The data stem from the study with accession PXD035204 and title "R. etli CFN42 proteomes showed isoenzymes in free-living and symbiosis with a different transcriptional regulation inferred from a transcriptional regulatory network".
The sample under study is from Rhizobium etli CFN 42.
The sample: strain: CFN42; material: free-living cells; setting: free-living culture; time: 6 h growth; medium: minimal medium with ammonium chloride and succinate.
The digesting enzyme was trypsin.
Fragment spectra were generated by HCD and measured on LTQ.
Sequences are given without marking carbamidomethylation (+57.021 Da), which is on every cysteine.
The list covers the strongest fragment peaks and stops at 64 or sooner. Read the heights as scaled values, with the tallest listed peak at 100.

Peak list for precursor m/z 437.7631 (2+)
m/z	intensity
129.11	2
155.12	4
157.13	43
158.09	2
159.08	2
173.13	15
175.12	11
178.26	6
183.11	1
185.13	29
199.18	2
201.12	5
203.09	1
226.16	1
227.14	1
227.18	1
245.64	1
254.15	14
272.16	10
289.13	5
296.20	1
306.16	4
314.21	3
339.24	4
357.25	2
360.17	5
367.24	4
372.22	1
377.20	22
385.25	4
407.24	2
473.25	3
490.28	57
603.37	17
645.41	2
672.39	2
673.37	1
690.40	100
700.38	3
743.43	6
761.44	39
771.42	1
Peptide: LASIIAMR (99%)
Precursor error: +1.2 ppm | From protein: Large ribosomal subunit protein uL13 (rplM, Q2K9W3) | Neutral mass: 873.512 Da | Order not shown by the fragments: none
Labelled peaks:
175.12 y1
306.16 y2
377.20 y3
490.28 y4
245.64 y4^2
603.37 y5
690.40 y6
761.44 y7
185.13 b2
272.16 b3
385.25 b4
158.09 y1-NH3
289.13 y2-NH3
360.17 y3-NH3
473.25 y4-NH3
672.39 y6-H2O
673.37 y6-NH3
743.43 y7-H2O
372.22 y7-H2O^2
254.15 b3-H2O
367.24 b4-H2O
157.13 a2
357.25 a4
159.08 int AS
173.13 int SI-CO
183.11 int SI-H2O
199.18 int II-CO
201.12 int SI
203.09 int AM
227.18 int II
296.20 int SII-H2O
314.21 int SII